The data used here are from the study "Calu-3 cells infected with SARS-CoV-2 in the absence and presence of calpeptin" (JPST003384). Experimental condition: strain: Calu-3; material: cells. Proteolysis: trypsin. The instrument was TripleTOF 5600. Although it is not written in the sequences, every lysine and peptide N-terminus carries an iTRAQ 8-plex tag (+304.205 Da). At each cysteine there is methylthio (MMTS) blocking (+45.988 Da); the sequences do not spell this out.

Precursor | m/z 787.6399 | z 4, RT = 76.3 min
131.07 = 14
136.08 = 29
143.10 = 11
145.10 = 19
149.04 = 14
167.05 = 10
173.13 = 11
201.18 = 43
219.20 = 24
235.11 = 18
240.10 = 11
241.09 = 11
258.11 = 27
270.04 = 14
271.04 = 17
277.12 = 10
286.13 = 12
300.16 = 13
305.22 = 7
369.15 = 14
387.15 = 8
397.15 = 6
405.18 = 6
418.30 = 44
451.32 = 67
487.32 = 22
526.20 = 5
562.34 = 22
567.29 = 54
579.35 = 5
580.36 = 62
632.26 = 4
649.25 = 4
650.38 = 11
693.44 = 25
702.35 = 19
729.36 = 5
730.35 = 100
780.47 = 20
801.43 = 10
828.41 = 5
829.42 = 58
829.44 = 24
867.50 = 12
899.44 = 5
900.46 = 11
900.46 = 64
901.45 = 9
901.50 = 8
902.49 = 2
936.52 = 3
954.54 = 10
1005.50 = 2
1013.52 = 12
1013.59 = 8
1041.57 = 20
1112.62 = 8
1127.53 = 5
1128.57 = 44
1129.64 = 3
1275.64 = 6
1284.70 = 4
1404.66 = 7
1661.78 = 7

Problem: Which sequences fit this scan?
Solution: LCYVALDFEQEMATAASSSSLEK (confidence 0.99)

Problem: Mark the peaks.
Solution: 730.35 b3; 451.32 y1; 580.36 y2; 829.42 b4; 567.29 b2; 1128.57 b7; 418.30 b1; 136.08 Imm-Y; 693.44 y3; 562.34 y2-H2O; 780.47 y4; 1041.57 y7; 702.35 a3; 867.50 y5; 900.46 b5; 954.54 y6; 801.43 a4; 387.15 EQE internal; 1112.62 y8; 1661.78 b11; 405.18 FEQ internal; 1275.64 b8; 1284.70 y10; 936.52 y6-H2O